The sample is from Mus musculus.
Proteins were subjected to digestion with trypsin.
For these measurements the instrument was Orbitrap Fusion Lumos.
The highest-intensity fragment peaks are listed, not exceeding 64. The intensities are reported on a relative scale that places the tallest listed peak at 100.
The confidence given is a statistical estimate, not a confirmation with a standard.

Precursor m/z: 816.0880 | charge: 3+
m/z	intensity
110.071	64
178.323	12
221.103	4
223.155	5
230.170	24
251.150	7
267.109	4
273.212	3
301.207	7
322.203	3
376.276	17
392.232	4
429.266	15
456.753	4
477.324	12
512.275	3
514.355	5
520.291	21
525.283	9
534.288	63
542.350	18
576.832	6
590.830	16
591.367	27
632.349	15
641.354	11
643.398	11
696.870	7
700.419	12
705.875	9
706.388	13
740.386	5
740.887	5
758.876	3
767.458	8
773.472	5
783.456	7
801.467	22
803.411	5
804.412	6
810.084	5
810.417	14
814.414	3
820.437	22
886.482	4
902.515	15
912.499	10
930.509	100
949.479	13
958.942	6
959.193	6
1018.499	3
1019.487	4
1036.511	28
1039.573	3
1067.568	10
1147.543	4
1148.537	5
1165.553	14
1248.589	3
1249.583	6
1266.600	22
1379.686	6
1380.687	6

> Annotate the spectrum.
- 376.28: y1 +K[TMT6plex]
- 477.32: y2 +T
- 591.37: y3 +N
- 706.39: y4 +D
- 820.44: y5 +N
- 949.48: y6 +E
- 1036.51: y7 +S
- 1165.55: y8 +E
- 1266.60: y9 +T
- 1379.69: y10 +L
- 758.88: y11²⁺ +H
- 301.21: b1 +[TMT6plex]-A
- 429.27: b2 +Q
- 542.35: b3 +I
- 643.40: b4 +T
- 700.42: b5 +G
- 801.47: b6 +T
- 930.51: b7 +E
- 1067.57: b8 +H
- 534.29: b8²⁺
- 590.83: b9²⁺ +L
- 641.35: b10²⁺ +T
- 705.88: b11²⁺ +E
- 803.41: y5-NH3
- 1018.50: y7-H2O
- 1019.49: y7-NH3
- 1147.54: y8-H2O
- 1148.54: y8-NH3
- 1248.59: y9-H2O
- 1249.58: y9-NH3
- 783.46: b6-H2O
- 912.50: b7-H2O
- 525.28: b8-H2O²⁺
- 632.35: b10-H2O²⁺
- 696.87: b11-H2O²⁺
- 740.39: b12-H2O²⁺
- 273.21: a1
- 514.36: a3
- 773.47: a6
- 902.52: a7
- 1039.57: a8
- 810.08: prec-H2O³⁺
- 810.42: prec-NH3³⁺
- 223.16: internal HL-CO
- 251.15: internal HL
- 267.11: internal EH
- 110.07: immonium H
- 230.17: tag ion
- 740.89: b12-H2O²⁺ M+1
- 1380.69: y10 M+1

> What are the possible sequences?
[TMT6plex]-AQITGTEHLTESENDNTK[TMT6plex], probability 99%

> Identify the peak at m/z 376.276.
m/z 376.276 is labelled y1, which refers to the last residue (K), charge 1+.

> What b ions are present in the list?
b1, b2, b3, b4, b5, b6, b7, b8, b9, b10 and b11.

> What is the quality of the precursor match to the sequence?
From the calculated m/z, 816.0869, an error of +1.3 ppm follows.

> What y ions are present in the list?
y1, y2, y3, y4, y5, y6, y7, y8, y9, y10 and y11.